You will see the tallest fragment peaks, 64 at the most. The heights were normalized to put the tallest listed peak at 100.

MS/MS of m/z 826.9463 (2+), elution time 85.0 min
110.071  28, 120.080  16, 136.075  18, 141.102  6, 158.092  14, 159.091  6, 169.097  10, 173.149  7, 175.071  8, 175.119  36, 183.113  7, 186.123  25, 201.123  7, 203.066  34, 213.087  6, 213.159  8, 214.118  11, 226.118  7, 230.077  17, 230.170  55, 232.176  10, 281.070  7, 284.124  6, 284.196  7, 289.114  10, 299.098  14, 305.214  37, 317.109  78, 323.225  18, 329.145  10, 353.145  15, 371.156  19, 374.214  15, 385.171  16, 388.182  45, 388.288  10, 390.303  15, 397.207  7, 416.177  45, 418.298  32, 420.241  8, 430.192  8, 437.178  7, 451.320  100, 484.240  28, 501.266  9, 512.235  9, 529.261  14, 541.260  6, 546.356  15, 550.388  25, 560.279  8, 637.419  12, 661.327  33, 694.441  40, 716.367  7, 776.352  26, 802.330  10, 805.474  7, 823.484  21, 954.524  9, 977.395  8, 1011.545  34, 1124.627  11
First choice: SDNVLLGMEGSVK[+304.2071] 0.99
Molecular formula: C64[13C]7H122N16[15N]2O24S
Theoretical neutral mass: 1651.8776 Da
Error: +0.3 ppm
Cleavages seen: 11 of 12
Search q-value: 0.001
Organism: Mus musculus
Order not fixed by the main ion series: S1-D2
Peak labels: y1 at 451.32, b3 at 317.11, a4 at 388.18, b4 at 416.18, y4 at 694.44, whole tag at 305.21, y7 at 1011.55, b2 at 203.07, y2 at 550.39, y5 at 823.48, b3-H2O at 299.10, b5 at 529.26, y3 at 637.42, y8 at 1124.63, a3 at 289.11, internal DNV at 329.15, b5-NH3 at 512.24, a5 at 501.27, y6 at 954.52, a2 at 175.07, internal LLG at 284.20, y5-H2O at 805.47

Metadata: The origin of the sample is Mus musculus. Sample details: material: chondrocytes; extract: total protein (unenriched); fraction: 08. Proteins were digested with trypsin. What were the spectra measured on? Orbitrap Fusion Lumos.